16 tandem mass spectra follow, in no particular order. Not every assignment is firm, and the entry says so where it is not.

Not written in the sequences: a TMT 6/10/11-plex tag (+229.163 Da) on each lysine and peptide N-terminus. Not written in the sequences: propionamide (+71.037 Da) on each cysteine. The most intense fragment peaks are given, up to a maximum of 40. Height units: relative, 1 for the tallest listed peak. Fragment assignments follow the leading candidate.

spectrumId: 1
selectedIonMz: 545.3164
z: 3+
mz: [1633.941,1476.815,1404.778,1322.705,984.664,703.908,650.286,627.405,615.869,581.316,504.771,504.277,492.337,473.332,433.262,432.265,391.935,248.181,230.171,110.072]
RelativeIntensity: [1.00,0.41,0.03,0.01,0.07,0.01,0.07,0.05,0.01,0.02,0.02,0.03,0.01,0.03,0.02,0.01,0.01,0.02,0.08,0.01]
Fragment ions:
1633.941,parent
230.171,intact tag
984.664,y5
650.286,b3
627.405,y4
504.277,b4^2
473.332,y2
581.316,b6^2
615.869,y7^2
Candidates:
1. CMDKPGPK - high

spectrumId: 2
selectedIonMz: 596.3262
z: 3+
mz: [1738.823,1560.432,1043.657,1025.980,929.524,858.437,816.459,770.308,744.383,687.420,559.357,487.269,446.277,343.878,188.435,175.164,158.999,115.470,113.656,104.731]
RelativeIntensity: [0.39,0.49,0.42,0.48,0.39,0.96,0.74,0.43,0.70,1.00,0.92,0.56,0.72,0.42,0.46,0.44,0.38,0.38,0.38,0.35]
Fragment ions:
687.420,y6
858.437,b5
559.357,y5
816.459,y7
446.277,y4
744.383,b4
487.269,b2
929.524,y8
Candidates:
1. EQWANLEQLSAIR - very high

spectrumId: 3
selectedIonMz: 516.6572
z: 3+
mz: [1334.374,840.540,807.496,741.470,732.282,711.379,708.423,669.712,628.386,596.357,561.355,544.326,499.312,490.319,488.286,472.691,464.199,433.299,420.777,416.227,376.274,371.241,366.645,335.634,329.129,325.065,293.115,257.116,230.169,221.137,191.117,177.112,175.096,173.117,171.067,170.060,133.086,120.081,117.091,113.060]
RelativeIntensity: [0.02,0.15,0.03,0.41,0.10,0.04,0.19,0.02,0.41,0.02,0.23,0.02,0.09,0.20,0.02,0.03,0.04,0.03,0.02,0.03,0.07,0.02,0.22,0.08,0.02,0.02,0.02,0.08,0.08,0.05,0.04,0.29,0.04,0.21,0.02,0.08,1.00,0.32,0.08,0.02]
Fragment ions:
741.470,b5
628.386,b4
120.081,immonium F
561.355,y3
490.319,y2
708.423,y4
840.540,b6
230.169,intact tag
376.274,y1
807.496,y5
544.326,y3-NH3
Candidates:
1. DAVLLVFANK - very high

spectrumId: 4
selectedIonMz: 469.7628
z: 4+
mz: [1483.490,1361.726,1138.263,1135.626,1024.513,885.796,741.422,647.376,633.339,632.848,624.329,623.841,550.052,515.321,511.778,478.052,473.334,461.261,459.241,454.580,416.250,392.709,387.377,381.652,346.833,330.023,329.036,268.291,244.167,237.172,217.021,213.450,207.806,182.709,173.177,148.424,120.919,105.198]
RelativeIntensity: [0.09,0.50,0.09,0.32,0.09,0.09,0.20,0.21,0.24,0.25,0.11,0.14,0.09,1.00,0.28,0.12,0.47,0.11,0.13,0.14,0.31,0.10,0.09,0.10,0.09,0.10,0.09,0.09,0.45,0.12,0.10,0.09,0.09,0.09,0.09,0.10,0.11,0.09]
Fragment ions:
515.321,b2
1361.726,y9
473.334,y2
1135.626,y7
416.250,b1
511.778,y6^2
632.848,y8^2
647.376,y3
741.422,b4
623.841,y8-H2O^2
454.580,y9^3
237.172,y2^2
461.261,y5^2
624.329,y8-NH3^2
Candidates:
1. WVPEITHHCPK - very high

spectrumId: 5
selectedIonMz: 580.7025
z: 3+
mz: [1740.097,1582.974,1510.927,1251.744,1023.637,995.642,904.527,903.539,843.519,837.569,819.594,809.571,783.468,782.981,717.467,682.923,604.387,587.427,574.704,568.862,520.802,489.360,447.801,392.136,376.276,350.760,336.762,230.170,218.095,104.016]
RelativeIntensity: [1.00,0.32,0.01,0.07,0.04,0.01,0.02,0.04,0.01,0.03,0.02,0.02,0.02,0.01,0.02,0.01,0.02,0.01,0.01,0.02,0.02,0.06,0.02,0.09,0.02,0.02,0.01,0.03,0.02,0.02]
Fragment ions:
1740.097,parent
1251.744,b7
489.360,y2
1023.637,b5
903.539,y6
837.569,b3
230.170,intact tag
350.760,b2^2
717.467,y4
376.276,y1
809.571,a3
604.387,y3
447.801,b4^2
568.862,b6^2
520.802,y7^2
682.923,b8^2
574.704,parent-H2O^3
587.427,b1
995.642,a5
Candidates:
1. KIHGEIDIK - very high

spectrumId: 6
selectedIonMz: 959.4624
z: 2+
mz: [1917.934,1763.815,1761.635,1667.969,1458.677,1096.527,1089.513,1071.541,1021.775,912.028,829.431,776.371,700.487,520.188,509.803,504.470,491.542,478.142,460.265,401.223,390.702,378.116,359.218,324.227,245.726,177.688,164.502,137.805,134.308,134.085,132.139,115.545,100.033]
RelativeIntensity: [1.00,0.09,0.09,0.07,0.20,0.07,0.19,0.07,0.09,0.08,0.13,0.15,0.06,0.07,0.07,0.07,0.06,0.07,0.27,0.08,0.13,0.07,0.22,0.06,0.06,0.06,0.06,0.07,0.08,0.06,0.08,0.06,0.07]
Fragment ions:
1917.934,parent
460.265,b2
359.218,b1
1458.677,y14
1089.513,y10
776.371,y7
829.431,b6
401.223,y4-NH3
Candidates:
1. ETPGSQPSEPCSGVSR - high

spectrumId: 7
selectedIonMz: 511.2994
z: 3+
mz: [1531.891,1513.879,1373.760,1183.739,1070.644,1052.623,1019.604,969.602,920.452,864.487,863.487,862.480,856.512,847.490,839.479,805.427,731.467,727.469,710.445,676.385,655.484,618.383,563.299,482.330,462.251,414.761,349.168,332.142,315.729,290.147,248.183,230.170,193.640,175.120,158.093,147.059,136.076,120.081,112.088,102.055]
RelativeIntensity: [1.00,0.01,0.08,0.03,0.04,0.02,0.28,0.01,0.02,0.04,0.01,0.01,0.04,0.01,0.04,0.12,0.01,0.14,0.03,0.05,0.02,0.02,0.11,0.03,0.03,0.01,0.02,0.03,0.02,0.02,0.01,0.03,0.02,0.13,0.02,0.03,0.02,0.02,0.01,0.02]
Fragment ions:
1531.891,parent
727.469,b4
175.120,y1
805.427,y6
563.299,y4
676.385,y5
856.512,b5
839.479,b5-NH3
1070.644,b7
710.445,b4-NH3
462.251,y3
1183.739,b8
332.142,y2-NH3
482.330,b2-NH3
230.170,intact tag
349.168,y2
158.093,y1-NH3
193.640,b1^2
102.055,immonium E
920.452,y7
969.602,b6
112.088,immonium R-NH3
Candidates:
1. RILDELTLCR - very high

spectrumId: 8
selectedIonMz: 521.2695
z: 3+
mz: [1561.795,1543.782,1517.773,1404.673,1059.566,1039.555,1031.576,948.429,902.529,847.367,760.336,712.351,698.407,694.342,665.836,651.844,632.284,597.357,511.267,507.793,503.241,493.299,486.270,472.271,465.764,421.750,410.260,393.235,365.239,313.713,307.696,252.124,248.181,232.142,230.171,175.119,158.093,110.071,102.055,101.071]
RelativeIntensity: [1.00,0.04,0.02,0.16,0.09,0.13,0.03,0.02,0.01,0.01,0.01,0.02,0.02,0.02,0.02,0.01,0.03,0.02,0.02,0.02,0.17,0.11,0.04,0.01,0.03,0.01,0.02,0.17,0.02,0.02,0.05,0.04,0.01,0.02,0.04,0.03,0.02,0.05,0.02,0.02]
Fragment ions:
1561.795,parent
503.241,y4
1059.566,b7
307.696,b3^2
252.124,y4^2
230.171,intact tag
465.764,b6^2
175.119,y1
632.284,y5
1031.576,a7
694.342,b10^2
597.357,b3-NH3
698.407,b4-NH3
948.429,y8
102.055,immonium E
101.071,immonium Q
158.093,y1-NH3
665.836,b9^2
232.142,y2
760.336,y6
847.367,y7
Candidates:
1. IRDTSQEPCGR - very high

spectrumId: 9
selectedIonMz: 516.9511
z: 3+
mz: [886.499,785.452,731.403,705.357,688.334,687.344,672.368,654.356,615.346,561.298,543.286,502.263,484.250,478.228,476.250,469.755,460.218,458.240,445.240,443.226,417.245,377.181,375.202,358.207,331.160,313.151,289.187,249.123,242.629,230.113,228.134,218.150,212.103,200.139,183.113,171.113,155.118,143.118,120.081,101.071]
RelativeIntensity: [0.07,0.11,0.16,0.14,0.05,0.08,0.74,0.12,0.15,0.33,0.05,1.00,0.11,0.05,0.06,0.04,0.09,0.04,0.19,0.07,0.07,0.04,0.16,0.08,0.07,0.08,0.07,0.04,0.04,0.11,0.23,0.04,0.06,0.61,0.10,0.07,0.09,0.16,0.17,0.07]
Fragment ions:
561.298,y5
731.403,y7
705.357,b4
687.344,b4-H2O
688.334,b4-NH3
543.286,y5-H2O
Candidates:
1. DGM(+15.99)RLGLSTTPR - high

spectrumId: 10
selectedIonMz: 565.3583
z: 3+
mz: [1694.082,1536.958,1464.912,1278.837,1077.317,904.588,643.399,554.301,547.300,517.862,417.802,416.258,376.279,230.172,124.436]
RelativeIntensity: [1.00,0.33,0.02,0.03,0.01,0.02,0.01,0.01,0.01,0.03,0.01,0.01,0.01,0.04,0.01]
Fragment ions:
230.172,intact tag
1278.837,y7
517.862,y5^2
416.258,b1
547.300,b2
376.279,y1
417.802,y3^2
Candidates:
1. WMLSLTKK - high

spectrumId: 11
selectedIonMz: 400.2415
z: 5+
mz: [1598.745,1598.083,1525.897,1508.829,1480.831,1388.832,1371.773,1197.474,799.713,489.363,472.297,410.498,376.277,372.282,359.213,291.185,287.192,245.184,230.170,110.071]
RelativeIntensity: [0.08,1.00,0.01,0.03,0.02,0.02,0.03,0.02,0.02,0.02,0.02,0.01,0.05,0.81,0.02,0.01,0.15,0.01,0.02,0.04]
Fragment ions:
376.277,y1
110.071,immonium H
1508.829,b8
1371.773,b7
489.363,y2
1388.832,y7
359.213,b1
230.170,intact tag
472.297,b2
1480.831,a8
1525.897,y8
245.184,y2^2
Candidates:
1. ELHEKFEHLK - high

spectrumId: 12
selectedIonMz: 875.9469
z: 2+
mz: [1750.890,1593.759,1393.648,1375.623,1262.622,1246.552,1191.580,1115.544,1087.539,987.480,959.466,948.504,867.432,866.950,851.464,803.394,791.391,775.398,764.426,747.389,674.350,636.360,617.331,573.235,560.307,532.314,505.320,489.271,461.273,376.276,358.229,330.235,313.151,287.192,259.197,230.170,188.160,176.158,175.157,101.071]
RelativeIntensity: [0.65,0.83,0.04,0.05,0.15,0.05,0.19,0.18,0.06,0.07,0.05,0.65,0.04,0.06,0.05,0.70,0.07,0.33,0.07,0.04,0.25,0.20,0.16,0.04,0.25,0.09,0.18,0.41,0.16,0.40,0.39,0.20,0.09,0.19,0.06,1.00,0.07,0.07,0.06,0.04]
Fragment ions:
230.170,intact tag
803.394,b7
948.504,y6
1750.890,parent
489.271,b3
376.276,y1
358.229,b2
775.398,a7
674.350,b6
560.307,b4
636.360,y3
330.235,a2
287.192,b1
1191.580,y9
505.320,y2
1115.544,b10
617.331,b5
461.273,a3
1262.622,y10
313.151,int PSQ
532.314,a4
764.426,y4
987.480,b9
259.197,a1
866.950,parent-H2O^2
1087.539,a10
1375.623,b12
867.432,parent-NH3^2
101.071,immonium Q
573.235,int PSQME
747.389,y4-NH3
Candidates:
1. GAMAGGEPSQMEK - very high

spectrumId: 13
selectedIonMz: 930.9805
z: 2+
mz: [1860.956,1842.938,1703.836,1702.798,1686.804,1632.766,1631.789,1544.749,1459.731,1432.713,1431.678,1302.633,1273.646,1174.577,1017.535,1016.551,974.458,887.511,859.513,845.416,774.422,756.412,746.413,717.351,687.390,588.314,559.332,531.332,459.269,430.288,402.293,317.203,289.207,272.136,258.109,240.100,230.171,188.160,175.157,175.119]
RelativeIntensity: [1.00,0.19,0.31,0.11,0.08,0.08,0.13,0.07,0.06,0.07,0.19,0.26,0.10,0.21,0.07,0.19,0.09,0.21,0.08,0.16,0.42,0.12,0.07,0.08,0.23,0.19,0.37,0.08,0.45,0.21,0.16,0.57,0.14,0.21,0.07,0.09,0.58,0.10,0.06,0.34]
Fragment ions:
1860.956,parent
230.171,intact tag
317.203,b1
459.269,y4
774.422,b5
559.332,b3
175.119,y1
1302.633,y11
687.390,b4
430.288,b2
1174.577,y10
272.136,y2-NH3
887.511,b6
1016.551,b7
588.314,y5
1431.678,y12
845.416,y7
402.293,a2
289.207,a1
756.412,b5-H2O
1273.646,b9
974.458,y8
240.100,int EQ-H2O
859.513,a6
531.332,a3
717.351,y6
258.109,int EQ
1544.749,y13
1459.731,b11
Candidates:
1. SIEQSIEQEEGLNR - very high

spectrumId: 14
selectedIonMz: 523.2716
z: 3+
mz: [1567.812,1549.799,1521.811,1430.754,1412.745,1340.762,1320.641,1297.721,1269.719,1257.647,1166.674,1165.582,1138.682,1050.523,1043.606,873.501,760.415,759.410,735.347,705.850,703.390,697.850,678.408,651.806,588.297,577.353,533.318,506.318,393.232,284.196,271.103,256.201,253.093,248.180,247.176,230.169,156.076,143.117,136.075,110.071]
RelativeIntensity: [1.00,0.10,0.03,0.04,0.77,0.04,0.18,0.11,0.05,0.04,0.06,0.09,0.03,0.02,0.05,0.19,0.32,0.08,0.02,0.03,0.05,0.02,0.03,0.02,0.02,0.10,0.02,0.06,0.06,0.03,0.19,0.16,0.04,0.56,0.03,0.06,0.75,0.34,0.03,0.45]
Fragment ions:
1567.812,parent
110.071,immonium H
873.501,b6-H2O
577.353,b3
506.318,b2
230.169,intact tag
393.232,b1
136.075,immonium Y
588.297,y10^2
Candidates:
1. YIARTGM(+15.99)M(+15.99)HAR - high

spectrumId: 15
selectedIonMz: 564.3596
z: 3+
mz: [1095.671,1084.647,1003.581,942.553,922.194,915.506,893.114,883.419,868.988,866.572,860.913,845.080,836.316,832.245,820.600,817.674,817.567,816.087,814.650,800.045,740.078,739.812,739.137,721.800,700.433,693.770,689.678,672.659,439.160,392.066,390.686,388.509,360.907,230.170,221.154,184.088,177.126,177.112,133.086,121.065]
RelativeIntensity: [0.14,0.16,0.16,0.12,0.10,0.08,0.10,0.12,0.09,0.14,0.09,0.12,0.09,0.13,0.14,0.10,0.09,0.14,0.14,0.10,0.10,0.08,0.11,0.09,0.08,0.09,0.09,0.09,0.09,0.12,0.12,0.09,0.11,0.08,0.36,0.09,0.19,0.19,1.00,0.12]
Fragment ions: no ion series assigned
Candidates: not identified

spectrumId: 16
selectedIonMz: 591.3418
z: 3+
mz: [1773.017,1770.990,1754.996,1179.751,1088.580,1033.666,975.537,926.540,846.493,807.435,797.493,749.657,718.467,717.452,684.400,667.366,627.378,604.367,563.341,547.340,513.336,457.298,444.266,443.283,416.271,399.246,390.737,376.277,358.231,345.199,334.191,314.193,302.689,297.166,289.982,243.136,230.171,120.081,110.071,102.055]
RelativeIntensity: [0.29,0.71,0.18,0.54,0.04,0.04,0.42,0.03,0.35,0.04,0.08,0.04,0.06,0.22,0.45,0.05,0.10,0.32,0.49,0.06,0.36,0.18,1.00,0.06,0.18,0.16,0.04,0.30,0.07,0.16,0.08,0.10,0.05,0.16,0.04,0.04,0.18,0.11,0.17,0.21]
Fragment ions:
684.400,y4
975.537,b6
513.336,y2
376.277,y1
230.171,intact tag
110.071,immonium H
399.246,y5^2
627.378,y3
314.193,y3^2
797.493,y5
334.191,y4-NH3^2
667.366,y4-NH3
390.737,y5-NH3^2
Candidates:
1. MLMDRVLGNHK - moderate

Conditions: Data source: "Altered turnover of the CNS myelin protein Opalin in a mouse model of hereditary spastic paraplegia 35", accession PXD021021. The analysed material came from Mus musculus. The study asks how loss of fatty acid 2-hydroxylase (FA2H), the cause of spastic paraplegia 35, changes the protein make-up of central nervous system myelin. Brain myelin from wild-type and FA2H knockout mice aged 6, 13 and 17 months was compared by TMT-labelled quantitative proteomics. Myelin purified from brain by sucrose gradient; acetone precipitation, DTT reduction, acrylamide alkylation, trypsin digestion, TMTsixplex labelling, OFFGEL fractionation (12 fractions), StageTip desalting; Easy-nLC C18 60 min gradient, Orbitrap Velos HCD top10. The digestion used trypsin. What were the spectra measured on? LTQ Orbitrap Velos. Peaks come from MaxQuant's processed lists, in which most multiply charged fragments are given as 1+.